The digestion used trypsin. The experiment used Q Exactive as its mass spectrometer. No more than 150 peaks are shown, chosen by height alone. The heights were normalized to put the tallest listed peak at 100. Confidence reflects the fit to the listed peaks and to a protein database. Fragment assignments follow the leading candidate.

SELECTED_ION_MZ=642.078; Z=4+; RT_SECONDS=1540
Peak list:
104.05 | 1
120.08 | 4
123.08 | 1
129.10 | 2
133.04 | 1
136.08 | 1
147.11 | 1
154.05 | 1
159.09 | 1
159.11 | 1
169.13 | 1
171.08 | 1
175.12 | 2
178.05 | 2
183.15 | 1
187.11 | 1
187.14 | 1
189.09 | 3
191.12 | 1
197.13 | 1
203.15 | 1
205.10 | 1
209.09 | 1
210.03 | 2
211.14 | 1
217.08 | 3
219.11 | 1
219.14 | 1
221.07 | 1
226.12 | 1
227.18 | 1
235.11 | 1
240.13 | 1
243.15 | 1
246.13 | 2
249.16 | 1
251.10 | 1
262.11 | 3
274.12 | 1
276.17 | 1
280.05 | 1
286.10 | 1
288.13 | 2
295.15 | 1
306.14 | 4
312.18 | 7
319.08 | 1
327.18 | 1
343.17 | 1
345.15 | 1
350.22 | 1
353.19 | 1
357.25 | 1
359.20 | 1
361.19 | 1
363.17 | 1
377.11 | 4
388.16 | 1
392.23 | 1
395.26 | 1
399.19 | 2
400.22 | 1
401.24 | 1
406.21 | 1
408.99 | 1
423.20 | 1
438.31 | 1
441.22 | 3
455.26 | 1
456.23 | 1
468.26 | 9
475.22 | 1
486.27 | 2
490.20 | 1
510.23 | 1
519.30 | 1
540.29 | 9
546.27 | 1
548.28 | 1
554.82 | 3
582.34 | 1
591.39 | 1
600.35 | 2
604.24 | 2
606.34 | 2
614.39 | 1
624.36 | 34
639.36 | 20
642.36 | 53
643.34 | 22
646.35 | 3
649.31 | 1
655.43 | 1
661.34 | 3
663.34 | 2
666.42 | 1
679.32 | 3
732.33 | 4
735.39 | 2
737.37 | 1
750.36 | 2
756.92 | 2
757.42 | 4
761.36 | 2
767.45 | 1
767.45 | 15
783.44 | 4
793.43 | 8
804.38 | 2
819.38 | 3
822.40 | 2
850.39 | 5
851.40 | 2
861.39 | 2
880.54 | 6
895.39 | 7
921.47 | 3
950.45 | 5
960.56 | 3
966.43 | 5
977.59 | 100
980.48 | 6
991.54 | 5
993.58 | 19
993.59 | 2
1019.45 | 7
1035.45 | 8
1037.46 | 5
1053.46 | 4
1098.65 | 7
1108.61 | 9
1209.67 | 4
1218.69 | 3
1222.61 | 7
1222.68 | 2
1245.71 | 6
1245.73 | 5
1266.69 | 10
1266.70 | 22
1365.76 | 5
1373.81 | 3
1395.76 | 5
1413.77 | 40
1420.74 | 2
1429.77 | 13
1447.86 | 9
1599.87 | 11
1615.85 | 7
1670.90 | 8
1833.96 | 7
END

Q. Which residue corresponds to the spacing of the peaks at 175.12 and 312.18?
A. Gap 137.06: histidine (H), residue mass 137.06.

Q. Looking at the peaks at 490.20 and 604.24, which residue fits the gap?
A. The gap amounts to 114.04; the matching residue is asparagine (N) at residue mass 114.04.

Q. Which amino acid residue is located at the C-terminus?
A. Arginine, written R.

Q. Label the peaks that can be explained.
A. 175.12 (y1 +R); 312.18 (y2 +H); 441.22 (y3 +E); 540.29 (y4 +V); 639.36 (y5 +V); 767.45 (y6 +K); 880.54 (y7 +L); 977.59 (y8 +P); 1429.77 (y12); 1615.85 (y14 +SV); 1833.96 (y16 +FA); 217.08 (b2 +SE); 377.11 (b3 +C[Carbamidomethyl]); 490.20 (b4 +I); 604.24 (b5 +N); 732.33 (b6 +K); 950.45 (b8 +FA); 1037.46 (b9 +S); 295.15 (y2-NH3); 960.56 (y8-NH3); 1218.69 (y11-CH4SO); 1365.76 (y12-CH4SO); 861.39 (b7-H2O); 1019.45 (b9-H2O); 189.09 (a2); 288.13 (int. FAS-H2O); 306.14 (int. FAS); 388.16 (int. C[Carbamidomethyl]IN); 438.31 (int. PLKV); 486.27 (int. M[Oxidation]PLK); 666.42 (int. PLKVVE); 104.05 (imm M); 120.08 (imm F); 133.04 (imm C(cam))

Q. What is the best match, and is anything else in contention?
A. {"SEC[Carbamidomethyl]INKFASVFGTM[Oxidation]PLKVVEHR": "very strong"}